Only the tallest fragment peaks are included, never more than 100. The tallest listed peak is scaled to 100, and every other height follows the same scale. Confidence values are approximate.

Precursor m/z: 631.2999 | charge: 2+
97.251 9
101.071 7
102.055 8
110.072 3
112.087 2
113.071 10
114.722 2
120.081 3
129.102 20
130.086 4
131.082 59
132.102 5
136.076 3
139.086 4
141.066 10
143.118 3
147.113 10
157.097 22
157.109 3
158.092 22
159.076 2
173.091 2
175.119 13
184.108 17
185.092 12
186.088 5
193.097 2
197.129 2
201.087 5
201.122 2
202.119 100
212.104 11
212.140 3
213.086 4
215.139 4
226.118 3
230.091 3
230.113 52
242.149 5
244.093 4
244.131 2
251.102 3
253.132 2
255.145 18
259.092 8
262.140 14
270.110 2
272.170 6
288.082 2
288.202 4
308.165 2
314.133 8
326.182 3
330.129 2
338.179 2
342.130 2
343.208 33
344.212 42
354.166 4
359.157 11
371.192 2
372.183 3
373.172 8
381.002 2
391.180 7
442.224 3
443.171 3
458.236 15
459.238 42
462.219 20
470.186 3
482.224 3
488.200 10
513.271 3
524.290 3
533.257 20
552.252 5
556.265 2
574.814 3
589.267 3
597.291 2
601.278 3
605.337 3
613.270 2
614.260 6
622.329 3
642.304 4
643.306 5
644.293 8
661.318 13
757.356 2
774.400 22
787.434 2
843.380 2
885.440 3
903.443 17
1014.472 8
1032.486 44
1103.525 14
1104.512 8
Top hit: [+57.0215]-TAEELQAAEDK, 65%
Fragment matches: 147.113 y1 | 262.140 y2 | 391.180 y3 | 462.219 y4 | 533.257 y5 | 661.318 y6 | 774.400 y7 | 903.443 y8 | 1032.486 y9 | 1103.525 y10 | 159.076 b1 | 230.113 b2 | 359.157 b3 | 488.200 b4 | 601.278 b5 | 129.102 y1-H2O | 130.086 y1-NH3 | 244.131 y2-H2O | 373.172 y3-H2O | 643.306 y6-H2O | 644.293 y6-NH3 | 885.440 y8-H2O | 1014.472 y9-H2O | 212.104 b2-H2O | 470.186 b4-H2O | 131.082 a1 | 202.119 a2 | 173.091 int. AE-CO | 201.087 int. AE | 242.149 int. LQ | 259.092 int. EE | 330.129 int. AEE | 371.192 int. ELQ | 101.071 Q immonium | 102.055 E immonium

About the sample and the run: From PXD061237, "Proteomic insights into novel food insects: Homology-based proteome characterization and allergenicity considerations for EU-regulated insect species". Recorded for this sample: material: dried whole insect powder. Protease used: trypsin. Data were collected on Q Exactive HF.